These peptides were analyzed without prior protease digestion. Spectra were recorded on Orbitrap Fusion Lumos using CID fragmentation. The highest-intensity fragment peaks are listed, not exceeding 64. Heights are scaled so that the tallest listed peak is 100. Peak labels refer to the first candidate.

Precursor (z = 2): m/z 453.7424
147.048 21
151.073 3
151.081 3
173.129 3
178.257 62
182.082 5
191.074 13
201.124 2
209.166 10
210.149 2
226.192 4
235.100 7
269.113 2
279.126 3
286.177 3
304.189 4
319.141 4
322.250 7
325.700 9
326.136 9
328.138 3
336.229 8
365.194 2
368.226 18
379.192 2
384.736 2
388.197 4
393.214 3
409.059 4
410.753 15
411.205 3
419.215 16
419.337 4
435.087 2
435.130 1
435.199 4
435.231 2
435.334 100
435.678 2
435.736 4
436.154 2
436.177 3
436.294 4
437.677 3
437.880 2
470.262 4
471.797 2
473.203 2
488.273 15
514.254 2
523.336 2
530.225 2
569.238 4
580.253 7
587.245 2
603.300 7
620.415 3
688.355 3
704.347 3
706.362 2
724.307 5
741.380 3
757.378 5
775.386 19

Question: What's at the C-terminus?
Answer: That is leucine or isoleucine (L/I).

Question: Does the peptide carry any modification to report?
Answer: Modifications to report: none.

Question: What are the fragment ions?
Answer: y3 +TAL at 304.19, y4 +D at 419.22, y7 +SSL at 706.36, b2 +SL at 201.12, b5 +SSL at 488.27, b6 +D at 603.30, b7 +T at 704.35, b8 +A at 775.39, y3-H2O at 286.18, y7-H2O at 688.36, b5-H2O at 470.26, b8-H2O at 757.38, a2 at 173.13

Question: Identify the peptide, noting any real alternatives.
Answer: SLSSLDTAL, 99%

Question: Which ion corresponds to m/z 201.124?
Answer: You are looking at b2 at m/z 201.124, which corresponds to the first 2 residues (SL), charge 1+.